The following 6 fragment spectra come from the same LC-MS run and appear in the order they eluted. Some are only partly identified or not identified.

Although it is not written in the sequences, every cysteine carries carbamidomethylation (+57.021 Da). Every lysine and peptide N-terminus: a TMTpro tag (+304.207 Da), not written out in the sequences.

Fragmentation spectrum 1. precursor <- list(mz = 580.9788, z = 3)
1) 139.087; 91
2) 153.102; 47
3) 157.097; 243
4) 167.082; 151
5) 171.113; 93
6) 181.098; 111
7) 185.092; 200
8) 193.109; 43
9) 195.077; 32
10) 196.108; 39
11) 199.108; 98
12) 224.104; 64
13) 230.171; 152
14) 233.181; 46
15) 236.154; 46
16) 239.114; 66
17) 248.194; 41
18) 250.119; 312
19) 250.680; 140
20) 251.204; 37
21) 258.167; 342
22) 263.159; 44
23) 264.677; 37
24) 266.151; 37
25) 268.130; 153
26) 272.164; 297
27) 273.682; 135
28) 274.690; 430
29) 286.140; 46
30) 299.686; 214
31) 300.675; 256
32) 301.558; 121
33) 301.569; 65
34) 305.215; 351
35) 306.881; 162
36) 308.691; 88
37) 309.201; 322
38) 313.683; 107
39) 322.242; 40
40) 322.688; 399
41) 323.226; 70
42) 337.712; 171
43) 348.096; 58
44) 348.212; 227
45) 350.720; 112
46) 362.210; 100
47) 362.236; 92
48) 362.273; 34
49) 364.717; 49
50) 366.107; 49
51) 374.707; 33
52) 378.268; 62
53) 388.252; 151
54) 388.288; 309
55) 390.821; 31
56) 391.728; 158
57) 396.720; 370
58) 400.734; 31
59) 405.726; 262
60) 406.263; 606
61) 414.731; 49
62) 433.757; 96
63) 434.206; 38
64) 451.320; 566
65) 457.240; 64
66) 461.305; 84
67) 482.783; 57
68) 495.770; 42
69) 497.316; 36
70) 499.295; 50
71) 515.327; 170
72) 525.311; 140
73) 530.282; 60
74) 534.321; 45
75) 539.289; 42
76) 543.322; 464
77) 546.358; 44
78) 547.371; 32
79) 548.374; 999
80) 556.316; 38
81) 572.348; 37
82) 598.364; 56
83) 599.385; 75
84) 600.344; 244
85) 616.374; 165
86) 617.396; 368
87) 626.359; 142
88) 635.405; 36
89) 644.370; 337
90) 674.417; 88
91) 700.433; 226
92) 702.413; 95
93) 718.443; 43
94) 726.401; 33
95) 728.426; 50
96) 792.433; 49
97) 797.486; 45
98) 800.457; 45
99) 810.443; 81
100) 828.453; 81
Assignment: THTPSPTS[Phospho]PK
Confidence in the match: 95%
PTMs: phosphorylation on S8; Error: +2.4 ppm; Explained intensity: 57%
Fragment annotation:
157.097 internal-PS-CO
167.082 internal-PS-H2O
171.113 internal-TP-CO
181.098 internal-TP-H2O
185.092 internal-PS
199.108 internal-TP
239.114 internal-HT
263.159 b2-H2O²⁺
268.130 internal-TPS-H2O
272.164 b2²⁺
274.690 y2²⁺
286.140 internal-TPS
305.215 whole tag
309.201 y3-H3PO4²⁺
313.683 b3-H2O²⁺
322.688 b3²⁺
348.096 internal-PTS[Phospho]-H2O
362.210 b4-H2O²⁺
366.107 internal-PTS[Phospho]
378.268 a1
405.726 b5-H2O²⁺
406.263 b1
414.731 b5²⁺
451.320 y1
457.240 y5²⁺
515.327 a2
525.311 b2-H2O
543.322 b2
548.374 y2
616.374 a3
617.396 y3-H3PO4
626.359 b3-H2O
644.370 b3
718.443 y4-H3PO4
800.457 a5
810.443 b5-H2O
828.453 b5

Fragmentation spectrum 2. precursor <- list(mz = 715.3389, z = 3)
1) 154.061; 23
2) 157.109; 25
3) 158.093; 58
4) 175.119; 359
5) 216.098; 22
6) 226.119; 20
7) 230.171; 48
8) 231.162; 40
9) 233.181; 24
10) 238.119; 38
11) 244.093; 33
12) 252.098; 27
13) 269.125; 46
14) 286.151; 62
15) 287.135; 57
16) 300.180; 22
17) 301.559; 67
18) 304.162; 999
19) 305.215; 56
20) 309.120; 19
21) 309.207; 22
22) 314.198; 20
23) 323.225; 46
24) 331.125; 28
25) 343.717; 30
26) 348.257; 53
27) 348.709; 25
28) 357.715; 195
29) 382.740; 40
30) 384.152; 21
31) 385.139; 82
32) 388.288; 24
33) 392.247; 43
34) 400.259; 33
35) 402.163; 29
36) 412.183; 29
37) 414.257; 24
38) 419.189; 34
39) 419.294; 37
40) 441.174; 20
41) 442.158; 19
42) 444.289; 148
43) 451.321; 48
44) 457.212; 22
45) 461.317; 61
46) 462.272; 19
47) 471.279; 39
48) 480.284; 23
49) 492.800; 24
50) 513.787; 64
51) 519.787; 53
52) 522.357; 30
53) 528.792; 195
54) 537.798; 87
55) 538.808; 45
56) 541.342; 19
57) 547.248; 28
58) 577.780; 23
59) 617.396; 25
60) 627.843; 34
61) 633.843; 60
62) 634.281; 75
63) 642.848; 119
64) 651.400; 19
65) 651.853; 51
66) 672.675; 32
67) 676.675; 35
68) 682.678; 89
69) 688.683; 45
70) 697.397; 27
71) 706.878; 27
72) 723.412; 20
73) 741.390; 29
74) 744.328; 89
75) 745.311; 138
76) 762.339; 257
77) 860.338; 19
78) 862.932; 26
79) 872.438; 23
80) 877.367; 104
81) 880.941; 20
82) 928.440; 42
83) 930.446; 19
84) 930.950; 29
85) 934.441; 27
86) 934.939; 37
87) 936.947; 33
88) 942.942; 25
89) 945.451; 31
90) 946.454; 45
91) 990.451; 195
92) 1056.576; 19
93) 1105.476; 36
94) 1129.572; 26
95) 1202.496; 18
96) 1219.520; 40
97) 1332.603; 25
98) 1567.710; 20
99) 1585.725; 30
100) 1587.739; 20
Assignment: RPS[Phospho]SLNDLDQSQDER
Confidence in the match: 85%
Other possibilities: RPSS[Phospho]LNDLDQSQDER (15%)
Positional isomers that this scan does not fully resolve.
PTMs: phosphorylation on S3; Error: +3.8 ppm; Explained intensity: 62%
Fragment annotation (first sequence):
157.109 y1-H2O
158.093 y1-NH3
175.119 y1
216.098 internal-QS
231.162 b1²⁺
244.093 internal-DQ
286.151 y2-H2O
287.135 y2-NH3
304.162 y2
305.215 whole tag
314.198 b3-H3PO4²⁺
331.125 internal-DQS
357.715 b4-H3PO4²⁺
402.163 y3-NH3
414.257 b5-H3PO4²⁺
419.189 y3
461.317 b1
471.279 b6-H3PO4²⁺
528.792 b7-H3PO4²⁺
541.342 b2-NH3
547.248 y4
577.780 b7²⁺
634.281 y5
642.848 b9-H3PO4²⁺
682.678 prec-H3PO4³⁺
706.878 b10-H3PO4²⁺
744.328 y6-H2O
745.311 y6-NH3
762.339 y6
860.338 y7-NH3
877.367 y7
990.451 y8
1056.576 b7-H3PO4
1105.476 y9
1202.496 y10-NH3
1219.520 y10
1332.603 y11
1585.725 y14-H3PO4

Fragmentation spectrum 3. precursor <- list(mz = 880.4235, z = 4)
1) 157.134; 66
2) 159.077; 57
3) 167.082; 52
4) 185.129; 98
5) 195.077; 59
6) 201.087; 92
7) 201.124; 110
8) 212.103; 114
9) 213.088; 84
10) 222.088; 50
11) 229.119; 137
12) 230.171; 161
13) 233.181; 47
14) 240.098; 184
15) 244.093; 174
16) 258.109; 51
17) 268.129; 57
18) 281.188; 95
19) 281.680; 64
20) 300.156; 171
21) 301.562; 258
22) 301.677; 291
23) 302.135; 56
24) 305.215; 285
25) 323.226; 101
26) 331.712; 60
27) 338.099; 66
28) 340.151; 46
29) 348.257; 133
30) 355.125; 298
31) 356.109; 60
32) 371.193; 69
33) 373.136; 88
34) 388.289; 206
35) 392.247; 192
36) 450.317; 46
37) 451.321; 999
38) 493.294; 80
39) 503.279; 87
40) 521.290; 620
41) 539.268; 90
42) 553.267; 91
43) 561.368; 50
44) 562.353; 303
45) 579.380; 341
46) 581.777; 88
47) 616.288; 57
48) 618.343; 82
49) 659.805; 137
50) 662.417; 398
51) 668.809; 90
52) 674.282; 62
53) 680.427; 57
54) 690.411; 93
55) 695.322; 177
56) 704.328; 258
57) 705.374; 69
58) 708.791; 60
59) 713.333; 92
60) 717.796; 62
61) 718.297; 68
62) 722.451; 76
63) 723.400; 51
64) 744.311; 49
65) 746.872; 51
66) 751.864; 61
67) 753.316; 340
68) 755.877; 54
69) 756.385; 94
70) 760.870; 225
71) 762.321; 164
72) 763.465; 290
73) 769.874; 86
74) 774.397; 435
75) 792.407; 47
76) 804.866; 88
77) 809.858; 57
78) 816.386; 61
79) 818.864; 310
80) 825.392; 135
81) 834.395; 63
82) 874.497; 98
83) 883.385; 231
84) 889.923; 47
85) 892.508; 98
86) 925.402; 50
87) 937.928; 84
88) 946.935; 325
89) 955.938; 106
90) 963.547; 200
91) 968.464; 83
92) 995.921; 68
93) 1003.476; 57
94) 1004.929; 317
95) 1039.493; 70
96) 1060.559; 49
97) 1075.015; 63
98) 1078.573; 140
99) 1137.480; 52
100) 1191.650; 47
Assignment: SEPSS[Phospho]PDHGSSAIEQDLAALDAEM[Oxidation]TQK
Confidence in the match: 35%
Other possibilities: SEPSSPDHGS[Phospho]SAIEQDLAALDAEM[Oxidation]TQK (35%); SEPSSPDHGSS[Phospho]AIEQDLAALDAEM[Oxidation]TQK (20%)
Positional isomers that this scan does not fully resolve.
Fragment annotation (first sequence):
157.134 internal-AI-CO
159.077 internal-SA
185.129 internal-AI
201.087 internal-AE
201.124 internal-DL-CO
213.088 internal-PD
229.119 internal-DL
240.098 internal-EQ-H2O
244.093 internal-QD
258.109 internal-EQ
281.680 y2-NH3²⁺
300.156 internal-DLA
305.215 whole tag
331.712 y3-H2O²⁺
355.125 internal-EQD-H2O
371.193 internal-IEQ
373.136 internal-EQD
392.247 b1
451.321 y1
493.294 a2
503.279 b2-H2O
521.290 b2
561.368 y2-H2O
562.353 y2-NH3
579.380 y2
618.343 b3
662.417 y3-H2O
674.282 b10-H2O²⁺
680.427 y3
705.374 b4
713.333 b12-H3PO4²⁺
717.796 b11-H2O²⁺
718.297 b11-H2O²⁺ isotope
753.316 b12-H2O²⁺
762.321 b12²⁺
763.465 y4-CH4SO
769.874 b13-H3PO4²⁺
774.397 b5-H3PO4
809.858 b13-H2O²⁺
818.864 b13²⁺
834.395 b14-H3PO4²⁺
883.385 b14²⁺
892.508 y5-CH4SO
955.938 b16-H3PO4²⁺
963.547 y6-CH4SO
995.921 b16-H2O²⁺
1004.929 b16²⁺
1078.573 y7-CH4SO
1191.650 y8-CH4SO

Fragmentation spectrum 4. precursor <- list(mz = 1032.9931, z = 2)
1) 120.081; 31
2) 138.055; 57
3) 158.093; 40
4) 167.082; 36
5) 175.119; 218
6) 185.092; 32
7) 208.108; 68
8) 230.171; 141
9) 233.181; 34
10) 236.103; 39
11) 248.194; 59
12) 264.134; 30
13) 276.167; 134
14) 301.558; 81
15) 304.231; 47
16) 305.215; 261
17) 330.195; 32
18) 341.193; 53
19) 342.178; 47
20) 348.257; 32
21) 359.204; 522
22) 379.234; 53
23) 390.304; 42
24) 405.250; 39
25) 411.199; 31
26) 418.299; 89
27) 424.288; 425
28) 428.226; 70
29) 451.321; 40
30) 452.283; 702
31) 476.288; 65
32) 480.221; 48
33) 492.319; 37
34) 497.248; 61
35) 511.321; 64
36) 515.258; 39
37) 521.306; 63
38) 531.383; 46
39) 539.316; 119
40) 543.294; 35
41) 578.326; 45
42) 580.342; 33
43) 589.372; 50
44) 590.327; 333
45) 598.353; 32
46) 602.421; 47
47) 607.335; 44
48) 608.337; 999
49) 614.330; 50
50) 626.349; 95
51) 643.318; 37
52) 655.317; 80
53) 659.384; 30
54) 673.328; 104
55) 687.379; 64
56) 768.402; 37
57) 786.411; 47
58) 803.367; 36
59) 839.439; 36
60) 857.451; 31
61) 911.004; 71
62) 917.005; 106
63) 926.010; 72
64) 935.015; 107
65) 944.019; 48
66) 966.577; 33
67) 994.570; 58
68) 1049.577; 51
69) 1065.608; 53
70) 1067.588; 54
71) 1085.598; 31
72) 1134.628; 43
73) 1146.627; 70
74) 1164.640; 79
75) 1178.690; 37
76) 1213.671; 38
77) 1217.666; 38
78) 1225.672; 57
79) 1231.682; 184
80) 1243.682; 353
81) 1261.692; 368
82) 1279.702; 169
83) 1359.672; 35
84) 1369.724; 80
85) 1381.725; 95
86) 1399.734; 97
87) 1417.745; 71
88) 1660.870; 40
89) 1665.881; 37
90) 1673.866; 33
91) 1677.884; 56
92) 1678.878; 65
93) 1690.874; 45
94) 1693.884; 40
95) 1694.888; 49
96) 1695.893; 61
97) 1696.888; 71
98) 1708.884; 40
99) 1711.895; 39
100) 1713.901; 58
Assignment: FSS[Phospho]PPPLAIGTSS[Phospho]PSR
Confidence in the match: 98%
PTMs: phosphorylation on S3 and phosphorylation on S13; Error: +3.0 ppm; Explained intensity: 50%
Fragment annotation:
120.081 immonium F
158.093 y1-NH3
167.082 internal-PS-H2O
175.119 y1
185.092 internal-PS
305.215 whole tag
341.193 y3-H2O
342.178 y3-NH3
359.204 y3
379.234 internal-PPLA
405.250 internal-PPPL
424.288 a1
428.226 y4-H3PO4
452.283 b1
476.288 internal-PPPLA
492.319 internal-PPLAI
511.321 a2
515.258 y5-H3PO4
521.306 b2-H2O
539.316 b2
589.372 internal-PPPLAI
608.337 b3-H3PO4
673.328 y7-H3PO4
786.411 y8-H3PO4
803.367 b4
857.451 y9-H3PO4
1067.588 y11-H3PO4
1164.640 y12-H3PO4
1261.692 y13-H3PO4
1359.672 y13

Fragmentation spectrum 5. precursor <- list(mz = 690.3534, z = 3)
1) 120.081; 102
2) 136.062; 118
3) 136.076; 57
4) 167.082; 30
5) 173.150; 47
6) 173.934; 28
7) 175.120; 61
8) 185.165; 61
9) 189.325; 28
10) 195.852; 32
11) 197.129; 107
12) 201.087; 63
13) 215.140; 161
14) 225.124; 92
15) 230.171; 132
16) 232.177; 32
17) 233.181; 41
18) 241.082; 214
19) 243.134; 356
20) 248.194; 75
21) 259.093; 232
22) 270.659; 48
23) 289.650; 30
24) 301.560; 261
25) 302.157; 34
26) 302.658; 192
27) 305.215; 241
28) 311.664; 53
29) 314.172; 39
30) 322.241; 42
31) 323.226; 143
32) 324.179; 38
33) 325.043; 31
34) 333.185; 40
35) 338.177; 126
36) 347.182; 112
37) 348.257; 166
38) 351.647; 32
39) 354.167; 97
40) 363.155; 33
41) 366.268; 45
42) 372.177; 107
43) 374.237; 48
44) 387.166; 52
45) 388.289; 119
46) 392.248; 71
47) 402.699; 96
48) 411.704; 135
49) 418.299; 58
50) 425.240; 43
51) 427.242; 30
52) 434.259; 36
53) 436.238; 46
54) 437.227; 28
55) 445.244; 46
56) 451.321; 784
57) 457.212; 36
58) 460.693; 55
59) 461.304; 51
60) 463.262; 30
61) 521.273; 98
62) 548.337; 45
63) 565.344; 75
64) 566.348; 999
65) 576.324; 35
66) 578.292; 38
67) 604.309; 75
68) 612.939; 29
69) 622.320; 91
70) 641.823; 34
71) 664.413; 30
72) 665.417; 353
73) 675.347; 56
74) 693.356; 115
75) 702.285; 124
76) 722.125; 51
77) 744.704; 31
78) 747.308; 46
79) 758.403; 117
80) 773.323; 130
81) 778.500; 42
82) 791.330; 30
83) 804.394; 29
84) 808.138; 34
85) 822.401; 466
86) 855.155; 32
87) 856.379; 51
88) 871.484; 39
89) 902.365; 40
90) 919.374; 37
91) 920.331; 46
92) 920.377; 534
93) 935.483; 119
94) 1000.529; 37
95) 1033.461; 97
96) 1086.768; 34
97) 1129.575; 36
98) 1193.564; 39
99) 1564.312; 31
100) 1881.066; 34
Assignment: S[Phospho]M[Oxidation]TAELEELVDK
Confidence in the match: 95%
Other possibilities: SM[Oxidation]T[Phospho]AELEELVDK (5%)
Positional isomers that this scan does not fully resolve.
PTMs: phosphorylation on S1 and oxidation on M2; Error: +4.2 ppm; Explained intensity: 57%
Fragment annotation (first sequence):
201.087 internal-AE
215.140 internal-EL-CO
225.124 internal-EL-H2O
241.082 internal-EE-H2O
243.134 internal-EL
259.093 internal-EE
305.215 whole tag
314.172 internal-AEL
354.167 internal-ELE-H2O
372.177 internal-ELE
451.321 y1
521.273 b2-H3PO4
548.337 y2-H2O
566.348 y2
622.320 b3-H3PO4
665.417 y3
693.356 b4-H3PO4
702.285 b3-H2O
773.323 b4-H2O
778.500 y4
791.330 b4
822.401 b5-H3PO4
856.379 b5-CH4SO
902.365 b5-H2O
920.377 b5
935.483 b6-H3PO4
1033.461 b6
1193.564 b8-H3PO4

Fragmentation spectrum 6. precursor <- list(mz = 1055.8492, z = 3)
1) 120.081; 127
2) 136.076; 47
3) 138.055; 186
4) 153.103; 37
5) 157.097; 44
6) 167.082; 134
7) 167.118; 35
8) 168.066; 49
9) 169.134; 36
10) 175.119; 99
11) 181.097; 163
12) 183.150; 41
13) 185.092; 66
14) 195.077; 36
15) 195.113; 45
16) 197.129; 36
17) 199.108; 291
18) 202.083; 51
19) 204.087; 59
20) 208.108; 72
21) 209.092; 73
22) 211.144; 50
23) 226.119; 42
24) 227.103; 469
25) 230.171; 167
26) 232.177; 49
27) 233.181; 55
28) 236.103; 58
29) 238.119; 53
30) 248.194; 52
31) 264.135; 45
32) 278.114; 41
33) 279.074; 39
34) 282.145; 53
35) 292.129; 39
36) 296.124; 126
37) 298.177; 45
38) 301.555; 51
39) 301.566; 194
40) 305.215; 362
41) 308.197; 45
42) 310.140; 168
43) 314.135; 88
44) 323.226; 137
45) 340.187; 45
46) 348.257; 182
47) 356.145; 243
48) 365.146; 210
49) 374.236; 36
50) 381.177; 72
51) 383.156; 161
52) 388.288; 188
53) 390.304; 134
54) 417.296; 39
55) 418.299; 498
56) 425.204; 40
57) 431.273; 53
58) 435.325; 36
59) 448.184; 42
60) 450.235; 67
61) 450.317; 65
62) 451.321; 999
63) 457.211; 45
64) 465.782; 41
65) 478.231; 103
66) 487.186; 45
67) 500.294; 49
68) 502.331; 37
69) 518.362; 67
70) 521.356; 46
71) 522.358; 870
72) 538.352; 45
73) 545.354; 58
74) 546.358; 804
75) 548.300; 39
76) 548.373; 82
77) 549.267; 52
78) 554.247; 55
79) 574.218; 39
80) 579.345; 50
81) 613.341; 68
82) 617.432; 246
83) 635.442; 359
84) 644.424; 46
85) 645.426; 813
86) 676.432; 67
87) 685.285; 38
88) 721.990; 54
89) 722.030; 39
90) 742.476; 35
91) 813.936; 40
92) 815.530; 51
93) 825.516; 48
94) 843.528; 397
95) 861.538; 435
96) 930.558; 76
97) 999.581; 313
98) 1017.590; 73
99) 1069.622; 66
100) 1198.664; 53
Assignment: LQVPTPEEMSNLT[Phospho]PESS[Phospho]PELAK
Confidence in the match: 75%
Other possibilities: LQVPTPEEMS[Phospho]NLTPESS[Phospho]PELAK (15%); LQVPTPEEMSNLTPES[Phospho]S[Phospho]PELAK (5%)
Positional isomers that this scan does not fully resolve.
Fragment annotation (first sequence):
169.134 internal-VP-CO
181.097 internal-PT-H2O
197.129 internal-VP
199.108 internal-PT
202.083 internal-SN
209.092 internal-PE-H2O
227.103 internal-PE
279.074 internal-T[Phospho]P
296.124 internal-PES-H2O
298.177 internal-VPT
305.215 whole tag
314.135 internal-PES
340.187 internal-PEL
356.145 internal-PEE
374.236 y4-NH3²⁺
390.304 a1
418.299 b1
425.204 internal-PTPE
431.273 y5²⁺
451.321 y1
465.782 y6-H3PO4²⁺
487.186 internal-PEEM
518.362 a2
522.358 y2
546.358 b2
554.247 internal-PTPEE
574.218 internal-PEEMS
617.432 a3
635.442 y3
645.426 b3
685.285 internal-PTPEEM
742.476 b4
815.530 a5
825.516 b5-H2O
843.528 b5
861.538 y5
930.558 y6-H3PO4
1017.590 y7-H3PO4
1069.622 b7
1198.664 b8

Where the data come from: Sample organism: Mus musculus. Brain proteome and phosphoproteome of APP knock-in (NL-G-F) mice were profiled with TMT labelling and compared with wild type controls to understand molecular changes in amyloid pathology. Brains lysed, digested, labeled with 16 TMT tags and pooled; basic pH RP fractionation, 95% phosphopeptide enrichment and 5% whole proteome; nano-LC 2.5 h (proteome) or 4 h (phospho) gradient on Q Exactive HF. Conditions of this sample: material: brain. Protein digestion was performed with trypsin. Mass spectrometer: Q Exactive HF. Fragmentation method: HCD.